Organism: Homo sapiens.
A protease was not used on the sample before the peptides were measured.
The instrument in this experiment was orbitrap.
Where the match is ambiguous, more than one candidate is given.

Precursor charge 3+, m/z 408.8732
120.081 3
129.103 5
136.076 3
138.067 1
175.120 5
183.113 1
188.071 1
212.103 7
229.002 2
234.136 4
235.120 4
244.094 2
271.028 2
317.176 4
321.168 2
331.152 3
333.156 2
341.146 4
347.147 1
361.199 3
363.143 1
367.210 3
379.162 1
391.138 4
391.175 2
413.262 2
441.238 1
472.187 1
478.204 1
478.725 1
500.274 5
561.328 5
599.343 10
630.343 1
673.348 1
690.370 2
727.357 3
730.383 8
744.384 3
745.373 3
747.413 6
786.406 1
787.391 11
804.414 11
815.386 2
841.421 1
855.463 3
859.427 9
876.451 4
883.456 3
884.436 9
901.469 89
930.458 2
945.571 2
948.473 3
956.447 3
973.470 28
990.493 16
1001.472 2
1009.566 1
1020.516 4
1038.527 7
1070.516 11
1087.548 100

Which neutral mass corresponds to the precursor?
The calculation (m/z − 1.00728) × 3 returns 1223.598 Da.

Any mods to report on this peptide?
The answer is no.

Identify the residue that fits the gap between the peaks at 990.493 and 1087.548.
The spacing comes out at 97.055. That corresponds to proline (P), residue mass 97.053.

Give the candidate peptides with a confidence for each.
HPNEMVRRW, probability 99%

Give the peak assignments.
int(PN) 212.10
b2 235.12
int(NE) 244.09
a3 321.17
b3-H2O 331.15
int(PNE) 341.15
y2 361.20
int(PNEM) 472.19
b4 478.20
y3-NH3 500.27
y4-NH3 599.34
int(PNEMVR) 727.36
y5-NH3 730.38
y5 747.41
y6-NH3 859.43
y6 876.45
y7-NH3 973.47
y7 990.49
b8 1020.52
y8-NH3 1070.52
y8 1087.55